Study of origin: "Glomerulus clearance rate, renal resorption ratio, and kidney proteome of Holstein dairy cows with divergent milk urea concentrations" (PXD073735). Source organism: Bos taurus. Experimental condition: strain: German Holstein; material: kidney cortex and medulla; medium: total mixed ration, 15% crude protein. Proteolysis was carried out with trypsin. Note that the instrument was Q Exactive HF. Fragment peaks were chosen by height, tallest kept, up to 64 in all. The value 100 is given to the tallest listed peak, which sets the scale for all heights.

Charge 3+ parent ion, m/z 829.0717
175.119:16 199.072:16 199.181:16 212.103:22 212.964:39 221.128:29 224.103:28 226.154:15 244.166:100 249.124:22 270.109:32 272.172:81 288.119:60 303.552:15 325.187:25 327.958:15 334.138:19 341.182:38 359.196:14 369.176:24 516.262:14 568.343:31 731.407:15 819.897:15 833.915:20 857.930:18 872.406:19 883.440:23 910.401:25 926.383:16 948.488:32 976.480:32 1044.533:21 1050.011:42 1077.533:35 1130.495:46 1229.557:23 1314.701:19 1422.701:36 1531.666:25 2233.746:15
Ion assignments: 244.166 -> y2, 568.343 -> y5, 731.407 -> y6, 1422.701 -> y12, 833.915 -> y14++, 883.440 -> y15++, 976.480 -> y17++, 1050.011 -> y18++, 288.119 -> b3, 226.154 -> y2-H2O, 199.072 -> b2-H2O, 270.109 -> b3-H2O, 369.176 -> b4-H2O, 325.187 -> int. PNI, 334.138 -> int. FDA
Sequences that fit:
#1 ESAVFDAVMIC[Propionamide]SGHHVYPNIPK (prob. 90%)
Backbone bonds with an ion: 9 of 21
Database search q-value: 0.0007